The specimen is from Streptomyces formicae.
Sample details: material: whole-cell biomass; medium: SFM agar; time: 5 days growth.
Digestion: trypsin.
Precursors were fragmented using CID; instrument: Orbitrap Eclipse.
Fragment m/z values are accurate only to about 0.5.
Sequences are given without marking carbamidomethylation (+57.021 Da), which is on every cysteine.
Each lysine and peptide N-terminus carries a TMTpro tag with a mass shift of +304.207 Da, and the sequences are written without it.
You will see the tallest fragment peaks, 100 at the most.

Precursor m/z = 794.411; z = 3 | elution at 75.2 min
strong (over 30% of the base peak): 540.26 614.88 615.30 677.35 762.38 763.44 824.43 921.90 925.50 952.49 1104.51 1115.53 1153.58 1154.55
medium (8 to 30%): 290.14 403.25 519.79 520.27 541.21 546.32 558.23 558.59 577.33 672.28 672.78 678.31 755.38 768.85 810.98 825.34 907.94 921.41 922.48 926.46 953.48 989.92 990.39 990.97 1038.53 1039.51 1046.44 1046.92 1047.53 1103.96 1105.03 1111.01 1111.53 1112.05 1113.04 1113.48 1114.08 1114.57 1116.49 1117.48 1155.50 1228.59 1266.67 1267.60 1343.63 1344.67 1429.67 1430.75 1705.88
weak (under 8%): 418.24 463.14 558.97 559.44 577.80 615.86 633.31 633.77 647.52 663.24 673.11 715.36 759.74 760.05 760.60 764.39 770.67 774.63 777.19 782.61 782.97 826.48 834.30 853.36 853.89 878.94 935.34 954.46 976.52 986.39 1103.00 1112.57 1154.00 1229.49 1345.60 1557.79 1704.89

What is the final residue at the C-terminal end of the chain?
Arginine, R.

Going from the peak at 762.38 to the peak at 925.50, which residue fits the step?
The peaks are 163.12 apart, matching tyrosine (Y) with residue mass 163.06.

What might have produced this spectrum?
1. LQTDYIDIYQFHHIDR (prob. 99%)

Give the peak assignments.
290.14 [y(2)]; 403.25 [y(3)]; 418.24 [b(1)]; 519.79 [b(6)^2]; 540.26 [y(4)]; 541.21 [y(4)+i]; 546.32 [b(2)]; 558.59 [y(8)^2]; 577.33 [b(7)^2]; 615.30 [y(9)^2]; 633.77 [b(8)^2]; 647.52 [b(3)]; 672.28 [y(10)^2]; 677.35 [y(5)]; 678.31 [y(5)+i]; 715.36 [b(9)^2]; 762.38 [b(4)]; 763.44 [b(4)+i]; 824.43 [y(6)]; 921.90 [b(12)^2]; 925.50 [b(5)]; 952.49 [y(7)]; 953.48 [y(7)+i]; 990.39 [b(13)^2]; 1038.53 [b(6)]; 1039.51 [b(6)+i]; 1046.92 [b(14)^2]; 1104.51 [b(15)^2]; 1115.53 [y(8)]; 1116.49 [y(8)+i]; 1153.58 [b(7)]; 1228.59 [y(9)]; 1229.49 [y(9)+i]; 1266.67 [b(8)]; 1267.60 [b(8)+i]; 1343.63 [y(10)]; 1429.67 [b(9)]; 1430.75 [b(9)+i]; 1557.79 [b(10)]; 1704.89 [b(11)]

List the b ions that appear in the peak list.
b1, b2, b3, b4, b5, b6, b7, b8, b9, b10, b11, b12, b13, b14 and b15.

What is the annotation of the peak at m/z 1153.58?
The signal at m/z 1153.58 corresponds to b(7), namely the first 7 residues (LQTDYID), charge 1+.